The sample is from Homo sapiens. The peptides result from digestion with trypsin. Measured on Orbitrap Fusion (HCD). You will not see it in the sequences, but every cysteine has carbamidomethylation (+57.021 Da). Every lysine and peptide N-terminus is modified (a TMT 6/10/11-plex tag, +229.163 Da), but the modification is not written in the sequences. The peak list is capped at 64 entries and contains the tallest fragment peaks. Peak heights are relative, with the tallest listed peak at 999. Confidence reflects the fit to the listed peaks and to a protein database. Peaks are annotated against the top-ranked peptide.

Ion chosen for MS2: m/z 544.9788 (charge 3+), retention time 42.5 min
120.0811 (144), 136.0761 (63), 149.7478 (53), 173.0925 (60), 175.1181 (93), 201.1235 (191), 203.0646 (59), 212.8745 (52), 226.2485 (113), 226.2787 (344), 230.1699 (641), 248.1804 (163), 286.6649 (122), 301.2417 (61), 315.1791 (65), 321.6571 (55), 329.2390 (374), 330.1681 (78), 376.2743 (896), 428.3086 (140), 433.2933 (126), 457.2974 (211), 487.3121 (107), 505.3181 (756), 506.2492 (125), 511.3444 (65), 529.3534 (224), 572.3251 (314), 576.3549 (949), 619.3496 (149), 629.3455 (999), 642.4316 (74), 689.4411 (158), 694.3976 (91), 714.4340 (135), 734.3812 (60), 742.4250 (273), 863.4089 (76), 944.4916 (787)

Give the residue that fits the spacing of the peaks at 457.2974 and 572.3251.
The spacing comes out at 115.0277. That corresponds to aspartate (D), residue mass 115.0269.

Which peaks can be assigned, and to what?
376.2743 = y1, 505.3181 = y2, 576.3549 = y3, 689.4411 = y4, 329.2390 = b1, 457.2974 = b2, 572.3251 = b3, 629.3455 = b4, 742.4250 = b5, 944.4916 = b7, 487.3121 = y2-H2O, 301.2417 = a1, 714.4340 = a5, 201.1235 = int(LS), 203.0646 = int(SD), 230.1699 = tag ion

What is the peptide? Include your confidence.
VQDGLSDIAEK (0.99)

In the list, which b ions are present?
b1, b2, b3, b4, b5 and b7.

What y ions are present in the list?
y1, y2, y3 and y4.

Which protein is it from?
Transcriptional regulator ATRX (ATRX, P46100), residues 957 to 967.